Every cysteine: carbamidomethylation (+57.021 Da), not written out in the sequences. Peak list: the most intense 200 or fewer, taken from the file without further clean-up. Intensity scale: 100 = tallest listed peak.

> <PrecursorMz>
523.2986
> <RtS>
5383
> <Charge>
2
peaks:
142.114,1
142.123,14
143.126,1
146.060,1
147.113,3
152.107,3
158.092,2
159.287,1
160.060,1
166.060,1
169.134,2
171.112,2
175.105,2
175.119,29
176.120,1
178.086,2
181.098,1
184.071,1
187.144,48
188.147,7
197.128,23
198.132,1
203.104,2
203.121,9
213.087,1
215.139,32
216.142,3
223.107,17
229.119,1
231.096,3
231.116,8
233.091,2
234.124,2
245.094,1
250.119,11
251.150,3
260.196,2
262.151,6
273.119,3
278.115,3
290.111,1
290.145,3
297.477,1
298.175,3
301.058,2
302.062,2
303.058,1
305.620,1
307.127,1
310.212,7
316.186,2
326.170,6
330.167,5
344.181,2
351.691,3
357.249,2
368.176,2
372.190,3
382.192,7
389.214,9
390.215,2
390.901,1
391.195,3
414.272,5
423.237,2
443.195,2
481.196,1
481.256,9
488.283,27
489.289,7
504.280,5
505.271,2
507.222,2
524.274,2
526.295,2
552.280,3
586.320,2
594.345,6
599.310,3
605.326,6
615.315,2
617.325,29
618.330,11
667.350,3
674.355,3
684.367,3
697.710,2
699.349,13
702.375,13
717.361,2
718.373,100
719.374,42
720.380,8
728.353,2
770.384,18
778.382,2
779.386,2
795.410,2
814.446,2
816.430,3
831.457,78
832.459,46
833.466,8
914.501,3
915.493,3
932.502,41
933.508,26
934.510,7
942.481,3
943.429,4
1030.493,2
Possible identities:
1) ITITEVVDR	very strong
Molecular formula: C45H80N12O16; Calculated mass: 1044.5815 Da; Share of listed intensity explained: 71%; Bonds covered: 8 of 8; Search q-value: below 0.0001; Protein: branched-chain-amino-acid transaminase (ilvE, Q6MNU9); Species: Bdellovibrio bacteriovorus; Precursor neutral mass: 1044.583 Da; Order not shown by the fragments: none
Labelled peaks:
718.373	y6
831.457	y7
187.144	a2
832.459	y7 isotope
719.374	y6 isotope
932.502	y8
215.139	b2
617.325	y5
175.119	y1
488.283	y4
933.508	y8 isotope
197.128	b2-H2O
618.330	y5 isotope
389.214	y3
833.466	y7 2nd isotope
720.380	y6 2nd isotope
310.212	b3-H2O
489.289	y4 isotope
934.510	y8 2nd isotope
188.147	a2 isotope
326.170	internal ITE-H2O
330.167	internal TEV
914.501	y8-H2O
372.190	y3-NH3
216.142	b2 isotope
231.096	internal TE
599.310	y5-H2O
298.175	internal TIT-H2O
273.119	y2-NH3
290.145	y2
344.181	internal ITE
158.092	y1-NH3
390.215	y3 isotope
316.186	internal TIT
203.104	internal TE-CO
213.087	internal TE-H2O
198.132	b2-H2O isotope
229.119	internal EV
176.120	y1 isotope
Looks chimeric with: IHMVIVGDPTIESR (3+, m/z 522.95): b2 251.150, y2 262.151, b3 382.192, y3 391.195, b4 481.256, y4 504.280, b5 594.345, y5 605.326, y6 702.375

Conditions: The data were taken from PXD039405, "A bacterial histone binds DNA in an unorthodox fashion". The sample: organism: Bdellovibrio bacteriovorus; material: cells; extract: whole cell extract; method: Q Exactive, HCD, 120 min gradient. The digesting enzyme was trypsin. Note that fragmentation was by HCD.